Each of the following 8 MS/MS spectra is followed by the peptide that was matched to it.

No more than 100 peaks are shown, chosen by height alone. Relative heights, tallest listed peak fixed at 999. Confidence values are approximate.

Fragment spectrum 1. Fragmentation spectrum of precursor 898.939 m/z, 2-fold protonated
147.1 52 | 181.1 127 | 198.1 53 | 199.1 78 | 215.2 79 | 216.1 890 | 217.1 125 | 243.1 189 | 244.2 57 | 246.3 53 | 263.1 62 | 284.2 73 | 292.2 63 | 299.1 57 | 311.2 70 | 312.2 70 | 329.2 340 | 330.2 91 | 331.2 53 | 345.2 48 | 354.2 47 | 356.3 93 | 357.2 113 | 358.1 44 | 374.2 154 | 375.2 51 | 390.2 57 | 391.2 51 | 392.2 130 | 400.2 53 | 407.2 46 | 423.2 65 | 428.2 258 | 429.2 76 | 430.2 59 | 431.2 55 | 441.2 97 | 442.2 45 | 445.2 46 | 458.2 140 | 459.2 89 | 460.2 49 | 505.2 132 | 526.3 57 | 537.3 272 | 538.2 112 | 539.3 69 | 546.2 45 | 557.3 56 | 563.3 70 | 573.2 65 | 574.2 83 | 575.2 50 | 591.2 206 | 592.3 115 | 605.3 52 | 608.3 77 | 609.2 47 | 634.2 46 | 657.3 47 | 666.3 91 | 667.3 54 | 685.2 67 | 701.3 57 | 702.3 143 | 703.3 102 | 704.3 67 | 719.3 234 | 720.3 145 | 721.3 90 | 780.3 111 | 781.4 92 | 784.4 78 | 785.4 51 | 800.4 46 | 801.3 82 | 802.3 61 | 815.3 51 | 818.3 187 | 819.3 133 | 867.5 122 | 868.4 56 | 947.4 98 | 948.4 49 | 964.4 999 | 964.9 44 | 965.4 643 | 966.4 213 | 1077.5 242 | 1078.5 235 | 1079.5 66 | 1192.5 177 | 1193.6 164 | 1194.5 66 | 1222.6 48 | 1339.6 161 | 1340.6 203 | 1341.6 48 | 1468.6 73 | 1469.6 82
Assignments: 147.1 is y1, 198.1 is b2-H2O, 199.1 is b2-NH3, 216.1 is b2, 246.3 is y2, 311.2 is b3-H2O, 312.2 is b3-NH3, 329.2 is b3, 356.3 is y3-H2O, 357.2 is y3-NH3, 374.2 is y3, 375.2 is y3 iso1, 441.2 is b4-NH3, 458.2 is b4, 537.3 is y4, 538.2 is y4 iso1, 605.3 is b5, 666.3 is y5, 702.3 is b6-H2O, 720.3 is b6, 780.3 is y6, 815.3 is b7-H2O, 867.5 is y7, 868.4 is y7 iso1, 947.4 is y8-NH3, 948.4 is y8-NH3 iso1, 964.4 is y8, 1077.5 is y9, 1192.5 is y10, 1193.6 is y10 iso1, 1339.6 is y11, 1468.6 is y12, 1469.6 is y12 iso1
Top candidate: SQLEFDLPSNEYQVK [very high]

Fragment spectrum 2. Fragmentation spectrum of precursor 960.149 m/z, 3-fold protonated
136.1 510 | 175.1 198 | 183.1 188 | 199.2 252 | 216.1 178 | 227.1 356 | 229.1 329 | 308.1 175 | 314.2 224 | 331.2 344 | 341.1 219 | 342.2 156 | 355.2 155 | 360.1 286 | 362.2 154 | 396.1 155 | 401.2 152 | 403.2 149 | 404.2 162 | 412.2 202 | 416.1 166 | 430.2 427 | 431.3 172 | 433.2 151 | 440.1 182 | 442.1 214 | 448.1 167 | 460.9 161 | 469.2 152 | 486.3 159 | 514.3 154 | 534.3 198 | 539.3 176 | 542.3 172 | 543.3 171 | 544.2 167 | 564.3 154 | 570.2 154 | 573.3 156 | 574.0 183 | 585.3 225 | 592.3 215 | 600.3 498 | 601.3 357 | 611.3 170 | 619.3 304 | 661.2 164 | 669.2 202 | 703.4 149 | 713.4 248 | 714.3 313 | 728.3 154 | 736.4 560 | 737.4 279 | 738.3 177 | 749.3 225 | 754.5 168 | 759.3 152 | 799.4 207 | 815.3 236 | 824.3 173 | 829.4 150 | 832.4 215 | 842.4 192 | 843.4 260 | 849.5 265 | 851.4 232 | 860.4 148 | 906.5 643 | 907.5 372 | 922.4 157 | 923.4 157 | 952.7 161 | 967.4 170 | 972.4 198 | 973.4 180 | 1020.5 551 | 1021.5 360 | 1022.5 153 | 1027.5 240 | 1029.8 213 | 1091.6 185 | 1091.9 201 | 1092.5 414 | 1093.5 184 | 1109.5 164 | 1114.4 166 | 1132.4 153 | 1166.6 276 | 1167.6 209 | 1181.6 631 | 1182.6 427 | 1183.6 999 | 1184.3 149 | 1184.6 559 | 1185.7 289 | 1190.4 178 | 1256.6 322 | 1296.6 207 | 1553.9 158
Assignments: 136.1 is imm Y, 175.1 is y1, 229.1 is b2, 360.1 is b3, 401.2 is y3, 573.3 is y5, 592.3 is y10++, 736.4 is y6, 737.4 is y6 iso1, 849.5 is y7, 851.4 is b7, 906.5 is y8, 907.5 is y8 iso1, 1020.5 is y9, 1021.5 is y9 iso1, 1166.6 is y10-NH3, 1167.6 is y10-NH3 iso1, 1183.6 is y10
Top candidate: EVMIQSYSQSNSDLIYNGIYTAILR [very high]

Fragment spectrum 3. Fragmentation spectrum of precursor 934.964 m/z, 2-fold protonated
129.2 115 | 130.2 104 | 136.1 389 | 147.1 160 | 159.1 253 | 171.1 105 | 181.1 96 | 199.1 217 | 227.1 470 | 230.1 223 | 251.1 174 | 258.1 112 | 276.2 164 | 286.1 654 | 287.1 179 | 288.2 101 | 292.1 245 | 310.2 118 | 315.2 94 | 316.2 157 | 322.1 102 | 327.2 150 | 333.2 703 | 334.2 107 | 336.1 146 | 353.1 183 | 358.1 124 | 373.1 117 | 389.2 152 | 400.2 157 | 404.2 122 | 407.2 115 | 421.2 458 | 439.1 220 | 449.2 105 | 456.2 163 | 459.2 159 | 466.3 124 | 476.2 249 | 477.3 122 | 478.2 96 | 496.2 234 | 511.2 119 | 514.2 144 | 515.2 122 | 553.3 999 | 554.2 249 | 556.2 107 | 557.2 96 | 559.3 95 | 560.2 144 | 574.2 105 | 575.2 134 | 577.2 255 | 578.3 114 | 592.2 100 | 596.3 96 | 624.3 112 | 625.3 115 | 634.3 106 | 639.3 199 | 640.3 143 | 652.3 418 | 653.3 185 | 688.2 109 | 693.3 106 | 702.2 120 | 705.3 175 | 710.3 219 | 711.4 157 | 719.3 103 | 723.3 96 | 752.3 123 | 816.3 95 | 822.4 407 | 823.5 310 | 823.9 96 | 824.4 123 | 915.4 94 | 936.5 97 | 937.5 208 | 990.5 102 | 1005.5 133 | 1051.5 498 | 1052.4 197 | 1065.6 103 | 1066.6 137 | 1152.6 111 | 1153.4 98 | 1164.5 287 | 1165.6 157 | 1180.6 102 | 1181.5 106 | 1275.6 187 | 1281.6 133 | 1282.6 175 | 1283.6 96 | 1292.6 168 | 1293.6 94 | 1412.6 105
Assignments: 136.1 is imm Y, 147.1 is y1, 159.1 is imm W, 171.1 is b2, 258.1 is a3, 286.1 is b3, 315.2 is y2-H2O, 316.2 is y2-NH3, 333.2 is y2, 421.2 is a4, 449.2 is b4, 496.2 is y3, 553.3 is y4, 554.2 is y4 iso1, 559.3 is b5-H2O, 560.2 is b5-NH3, 577.2 is b5, 578.3 is b5 iso1, 634.3 is y5-H2O, 652.3 is y5, 653.3 is y5 iso1, 688.2 is b6-NH3, 705.3 is b6, 822.4 is y7, 915.4 is b8-NH3, 937.5 is y8, 1051.5 is y9, 1052.4 is y9 iso1, 1164.5 is y10, 1165.6 is y10 iso1, 1292.6 is y11, 1293.6 is y11 iso1
Top candidate: LGDYQQLNDGLVGYWK [very high]

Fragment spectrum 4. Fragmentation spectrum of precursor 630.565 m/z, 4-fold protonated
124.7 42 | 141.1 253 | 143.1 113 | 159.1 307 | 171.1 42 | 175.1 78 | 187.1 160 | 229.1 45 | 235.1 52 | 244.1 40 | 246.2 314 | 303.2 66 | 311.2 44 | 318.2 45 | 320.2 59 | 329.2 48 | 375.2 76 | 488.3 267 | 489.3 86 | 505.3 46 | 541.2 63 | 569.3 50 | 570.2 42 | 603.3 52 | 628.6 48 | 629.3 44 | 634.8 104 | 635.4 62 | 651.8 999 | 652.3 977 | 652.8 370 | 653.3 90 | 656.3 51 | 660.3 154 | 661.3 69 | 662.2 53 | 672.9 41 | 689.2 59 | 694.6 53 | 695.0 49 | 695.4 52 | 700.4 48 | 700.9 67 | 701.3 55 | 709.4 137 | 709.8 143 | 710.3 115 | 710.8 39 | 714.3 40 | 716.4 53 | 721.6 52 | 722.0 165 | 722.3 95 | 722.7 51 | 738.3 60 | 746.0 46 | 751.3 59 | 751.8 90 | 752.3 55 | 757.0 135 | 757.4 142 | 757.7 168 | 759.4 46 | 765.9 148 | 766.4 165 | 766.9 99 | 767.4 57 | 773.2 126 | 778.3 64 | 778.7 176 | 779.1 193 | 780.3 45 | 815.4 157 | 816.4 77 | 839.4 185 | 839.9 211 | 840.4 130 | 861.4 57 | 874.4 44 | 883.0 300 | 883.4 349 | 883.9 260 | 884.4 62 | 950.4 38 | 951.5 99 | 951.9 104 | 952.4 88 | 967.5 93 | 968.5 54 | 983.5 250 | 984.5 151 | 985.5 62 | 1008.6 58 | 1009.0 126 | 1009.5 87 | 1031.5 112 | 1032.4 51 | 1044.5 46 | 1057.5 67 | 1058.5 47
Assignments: 159.1 is a2, 175.1 is y1, 187.1 is b2, 229.1 is y2-NH3, 244.1 is b3, 246.2 is y2, 375.2 is y3, 488.3 is y4, 489.3 is y4 iso1, 603.3 is y5, 634.8 is y16+++, 651.8 is y11++, 660.3 is y6, 661.3 is y6 iso1, 709.4 is y12++, 722.0 is y18+++, 738.3 is b7-NH3, 757.0 is y13-H2O++, 766.4 is y13++, 778.7 is y20+++, 839.9 is y14++, 883.4 is y15++, 951.9 is y16++, 983.5 is y9, 984.5 is y9 iso1, 1009.0 is y17++
Top candidate: GEGIM(+15.99)NHSFLDYRPLIGDIEAR [very high]

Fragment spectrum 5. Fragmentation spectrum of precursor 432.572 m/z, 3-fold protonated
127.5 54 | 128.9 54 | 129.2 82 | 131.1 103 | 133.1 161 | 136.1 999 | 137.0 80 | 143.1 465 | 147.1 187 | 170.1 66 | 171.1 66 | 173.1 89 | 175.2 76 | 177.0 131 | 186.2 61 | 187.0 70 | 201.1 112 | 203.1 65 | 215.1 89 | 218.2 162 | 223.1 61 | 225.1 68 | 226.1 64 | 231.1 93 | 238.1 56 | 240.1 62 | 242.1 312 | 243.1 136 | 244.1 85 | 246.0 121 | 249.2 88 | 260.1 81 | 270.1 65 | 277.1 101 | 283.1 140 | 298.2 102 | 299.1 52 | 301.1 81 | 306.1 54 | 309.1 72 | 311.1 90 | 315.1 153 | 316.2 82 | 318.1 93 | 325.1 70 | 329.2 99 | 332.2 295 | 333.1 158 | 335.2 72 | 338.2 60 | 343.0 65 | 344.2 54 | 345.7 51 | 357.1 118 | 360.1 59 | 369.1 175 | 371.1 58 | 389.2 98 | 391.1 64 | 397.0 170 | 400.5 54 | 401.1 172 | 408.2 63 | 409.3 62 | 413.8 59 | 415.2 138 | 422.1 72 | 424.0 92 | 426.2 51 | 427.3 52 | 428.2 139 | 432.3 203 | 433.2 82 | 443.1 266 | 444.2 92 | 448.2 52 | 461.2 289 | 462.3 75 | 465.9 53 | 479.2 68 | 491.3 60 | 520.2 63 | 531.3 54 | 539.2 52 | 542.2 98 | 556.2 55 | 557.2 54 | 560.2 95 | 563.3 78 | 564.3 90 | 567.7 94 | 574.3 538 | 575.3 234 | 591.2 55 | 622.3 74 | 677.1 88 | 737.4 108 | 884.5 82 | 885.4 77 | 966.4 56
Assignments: 136.1 is imm Y, 143.1 is a2, 147.1 is y1, 201.1 is y2-NH3, 218.2 is y2, 231.1 is y4++, 315.1 is y3-NH3, 332.2 is y3, 461.2 is y4, 462.3 is y4 iso1, 563.3 is y9++, 574.3 is y5, 737.4 is y6, 884.5 is y7
Top candidate: GLIQFYLENAK [very high]

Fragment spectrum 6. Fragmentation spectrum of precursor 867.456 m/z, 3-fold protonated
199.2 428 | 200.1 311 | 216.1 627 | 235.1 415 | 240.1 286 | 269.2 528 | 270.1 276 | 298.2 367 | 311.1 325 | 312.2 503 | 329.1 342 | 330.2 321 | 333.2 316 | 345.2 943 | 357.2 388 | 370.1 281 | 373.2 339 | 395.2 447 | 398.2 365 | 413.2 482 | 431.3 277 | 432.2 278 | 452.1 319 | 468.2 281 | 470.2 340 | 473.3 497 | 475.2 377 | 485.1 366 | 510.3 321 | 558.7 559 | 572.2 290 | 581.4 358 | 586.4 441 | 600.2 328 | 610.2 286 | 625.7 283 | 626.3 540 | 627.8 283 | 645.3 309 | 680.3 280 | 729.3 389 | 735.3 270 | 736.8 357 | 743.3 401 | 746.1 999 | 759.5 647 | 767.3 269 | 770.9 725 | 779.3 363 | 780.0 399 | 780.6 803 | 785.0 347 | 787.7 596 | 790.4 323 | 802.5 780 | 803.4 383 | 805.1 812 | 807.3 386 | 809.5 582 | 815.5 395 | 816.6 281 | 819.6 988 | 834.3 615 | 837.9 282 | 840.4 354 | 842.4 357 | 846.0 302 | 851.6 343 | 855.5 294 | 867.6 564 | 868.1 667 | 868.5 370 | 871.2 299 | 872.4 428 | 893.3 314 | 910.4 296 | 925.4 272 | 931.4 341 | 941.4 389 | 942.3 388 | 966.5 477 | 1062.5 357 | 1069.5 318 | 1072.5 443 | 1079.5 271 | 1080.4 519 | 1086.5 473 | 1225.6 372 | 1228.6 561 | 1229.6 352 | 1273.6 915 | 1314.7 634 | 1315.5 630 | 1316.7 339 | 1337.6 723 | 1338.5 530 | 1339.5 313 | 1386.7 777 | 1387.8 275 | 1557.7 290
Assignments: 345.2 is y3, 431.3 is b4, 473.3 is y4, 586.4 is y5, 729.3 is y14++, 779.3 is y15++, 893.3 is y17++, 925.4 is y8-NH3, 1314.7 is y12, 1557.7 is y15
Top candidate: ESLTNVATNITAASGVEQNNIKPTK [high]

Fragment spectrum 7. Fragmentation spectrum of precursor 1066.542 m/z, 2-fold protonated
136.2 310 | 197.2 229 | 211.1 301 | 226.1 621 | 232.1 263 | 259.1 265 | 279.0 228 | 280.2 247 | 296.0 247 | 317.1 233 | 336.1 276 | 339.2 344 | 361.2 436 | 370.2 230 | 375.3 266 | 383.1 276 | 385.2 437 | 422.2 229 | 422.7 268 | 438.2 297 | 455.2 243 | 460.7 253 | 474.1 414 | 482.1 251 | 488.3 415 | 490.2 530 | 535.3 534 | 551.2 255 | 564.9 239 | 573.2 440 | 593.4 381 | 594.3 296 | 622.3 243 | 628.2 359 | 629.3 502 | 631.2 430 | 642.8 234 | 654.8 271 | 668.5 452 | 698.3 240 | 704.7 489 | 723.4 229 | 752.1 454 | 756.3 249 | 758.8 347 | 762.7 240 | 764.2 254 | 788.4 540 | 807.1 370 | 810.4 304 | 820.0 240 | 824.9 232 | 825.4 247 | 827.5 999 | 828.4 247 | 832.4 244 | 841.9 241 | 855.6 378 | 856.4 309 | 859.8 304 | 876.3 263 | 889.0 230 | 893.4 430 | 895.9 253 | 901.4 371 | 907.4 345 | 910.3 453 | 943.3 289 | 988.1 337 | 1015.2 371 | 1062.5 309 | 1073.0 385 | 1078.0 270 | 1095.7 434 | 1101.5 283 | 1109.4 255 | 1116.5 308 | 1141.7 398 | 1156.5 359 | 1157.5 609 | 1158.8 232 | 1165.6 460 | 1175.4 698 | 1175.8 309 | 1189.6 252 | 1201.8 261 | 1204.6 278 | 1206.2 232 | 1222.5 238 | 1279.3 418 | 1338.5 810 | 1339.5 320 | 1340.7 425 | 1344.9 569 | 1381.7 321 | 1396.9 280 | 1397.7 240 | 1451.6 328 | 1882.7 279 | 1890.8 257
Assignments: 136.2 is imm Y, 232.1 is y2, 339.2 is b3, 361.2 is y3, 876.3 is y8-NH3, 893.4 is y8, 1101.5 is y10-NH3, 1175.4 is y11, 1222.5 is b11-NH3, 1338.5 is y12, 1339.5 is y12 iso1, 1451.6 is y13, 1890.8 is y17
Top candidate: QIPQITIYGPQPNTYGEGR [high]

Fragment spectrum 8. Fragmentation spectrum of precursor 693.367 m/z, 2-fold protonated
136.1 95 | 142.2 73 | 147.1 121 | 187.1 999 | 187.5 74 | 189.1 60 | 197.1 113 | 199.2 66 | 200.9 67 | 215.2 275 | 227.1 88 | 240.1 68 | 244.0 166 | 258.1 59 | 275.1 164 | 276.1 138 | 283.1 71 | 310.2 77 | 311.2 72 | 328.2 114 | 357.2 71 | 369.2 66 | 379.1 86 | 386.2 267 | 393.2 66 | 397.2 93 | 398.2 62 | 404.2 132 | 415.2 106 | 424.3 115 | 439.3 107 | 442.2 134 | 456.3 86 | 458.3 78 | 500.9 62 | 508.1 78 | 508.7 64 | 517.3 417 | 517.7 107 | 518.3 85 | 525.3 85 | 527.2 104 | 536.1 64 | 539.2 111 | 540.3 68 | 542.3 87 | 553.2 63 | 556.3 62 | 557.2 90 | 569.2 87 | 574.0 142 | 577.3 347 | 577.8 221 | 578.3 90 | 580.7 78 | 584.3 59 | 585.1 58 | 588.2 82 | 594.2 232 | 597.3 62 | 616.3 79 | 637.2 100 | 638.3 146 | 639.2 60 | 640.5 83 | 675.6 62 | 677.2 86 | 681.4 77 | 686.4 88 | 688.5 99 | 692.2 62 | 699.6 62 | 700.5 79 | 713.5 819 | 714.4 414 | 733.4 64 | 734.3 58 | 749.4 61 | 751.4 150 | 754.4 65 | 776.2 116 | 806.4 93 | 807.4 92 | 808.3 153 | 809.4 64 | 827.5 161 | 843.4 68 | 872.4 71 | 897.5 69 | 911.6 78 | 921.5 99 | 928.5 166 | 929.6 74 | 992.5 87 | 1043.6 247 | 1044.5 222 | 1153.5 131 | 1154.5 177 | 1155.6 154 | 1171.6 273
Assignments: 147.1 is y1, 187.1 is a2, 197.1 is b2-H2O, 215.2 is b2, 258.1 is y2-NH3, 275.1 is y2, 404.2 is y3, 458.3 is b4, 517.3 is y4, 542.3 is b5-NH3, 577.3 is y10-H2O++, 616.3 is y5, 713.5 is y6, 714.4 is y6 iso1, 827.5 is y7, 911.6 is y8-NH3, 928.5 is y8, 929.6 is y8 iso1, 1043.6 is y9, 1171.6 is y10
Top candidate: TIQDTNPVLEQK [very high]

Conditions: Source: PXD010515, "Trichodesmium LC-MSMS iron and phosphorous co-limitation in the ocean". Sample species: Trichodesmium erythraeum IMS101. Conditions of this sample: strain: IMS101. The protease used was trypsin. Instrument: Orbitrap Fusion. Expect fragment mass errors of up to 0.5 m/z.